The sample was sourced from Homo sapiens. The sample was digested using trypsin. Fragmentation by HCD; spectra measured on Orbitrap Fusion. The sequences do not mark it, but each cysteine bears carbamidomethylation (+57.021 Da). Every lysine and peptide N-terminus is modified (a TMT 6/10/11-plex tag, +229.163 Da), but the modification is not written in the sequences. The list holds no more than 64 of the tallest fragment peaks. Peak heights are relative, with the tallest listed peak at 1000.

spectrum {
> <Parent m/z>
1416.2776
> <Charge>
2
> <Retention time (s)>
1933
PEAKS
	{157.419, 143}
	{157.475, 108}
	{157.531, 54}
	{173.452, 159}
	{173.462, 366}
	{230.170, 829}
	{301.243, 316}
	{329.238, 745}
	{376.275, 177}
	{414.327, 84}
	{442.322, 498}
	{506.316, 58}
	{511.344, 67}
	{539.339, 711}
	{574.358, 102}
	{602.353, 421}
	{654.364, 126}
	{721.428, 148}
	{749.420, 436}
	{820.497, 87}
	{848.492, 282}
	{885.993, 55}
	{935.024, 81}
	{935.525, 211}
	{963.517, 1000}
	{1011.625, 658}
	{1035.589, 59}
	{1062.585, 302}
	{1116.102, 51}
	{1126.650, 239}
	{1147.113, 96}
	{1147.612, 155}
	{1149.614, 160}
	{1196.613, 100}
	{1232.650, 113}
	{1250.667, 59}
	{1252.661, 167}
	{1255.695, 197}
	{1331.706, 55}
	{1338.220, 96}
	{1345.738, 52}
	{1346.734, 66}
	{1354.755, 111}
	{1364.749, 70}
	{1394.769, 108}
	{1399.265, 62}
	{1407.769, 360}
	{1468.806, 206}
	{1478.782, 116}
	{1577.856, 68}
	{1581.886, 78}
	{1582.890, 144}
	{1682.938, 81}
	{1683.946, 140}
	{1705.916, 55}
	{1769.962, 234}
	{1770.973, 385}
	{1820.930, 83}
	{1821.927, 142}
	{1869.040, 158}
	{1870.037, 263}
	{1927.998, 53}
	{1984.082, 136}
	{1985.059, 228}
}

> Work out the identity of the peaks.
{"376.275": "y1 +K", "539.339": "y2 +Y", "654.364": "y3 +D", "1011.625": "y4 +K", "1126.650": "y5 +D", "1255.695": "y6 +E", "1354.755": "y7 +V", "1468.806": "y8 +N", "1581.886": "y9 +L", "1682.938": "y10 +T", "1769.962": "y11 +S", "1869.040": "y12 +V", "935.024": "y12^2+", "1984.082": "y13 +D", "329.238": "b1 +V", "442.322": "b2 +I", "602.353": "b3 +C", "749.420": "b4 +F", "848.492": "b5 +V", "963.517": "b6 +D", "1062.585": "b7 +V", "1149.614": "b8 +S", "1250.667": "b9 +T", "1705.916": "b13", "1820.930": "b14 +D", "1147.113": "b16^2+ +KD", "1232.650": "b9-H2O", "1345.738": "b10-H2O", "301.243": "a1", "414.327": "a2", "574.358": "a3", "721.428": "a4", "820.497": "a5", "935.525": "a6", "1407.769": "precursor-NH3^2+", "230.170": "intact tag", "1147.612": "b16^2+ 13C", "1346.734": "b10-H2O 13C", "1582.890": "y9 13C", "1683.946": "y10 13C", "1770.973": "y11 13C", "1821.927": "b14 13C", "1870.037": "y12 13C"}

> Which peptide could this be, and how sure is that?
VICFVDVSTLNVEDKDYK (confidence 99%)

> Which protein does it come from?
A-kinase anchor protein 4 (AKAP4, Q5JQC9), residues 41 to 58.

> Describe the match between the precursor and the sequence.
With a calculated m/z of 1416.2770, the error comes to +0.4 ppm.

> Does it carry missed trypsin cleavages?
Missed after K15; count 1.

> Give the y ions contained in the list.
y1, y2, y3, y4, y5, y6, y7, y8, y9, y10, y11, y12 and y13.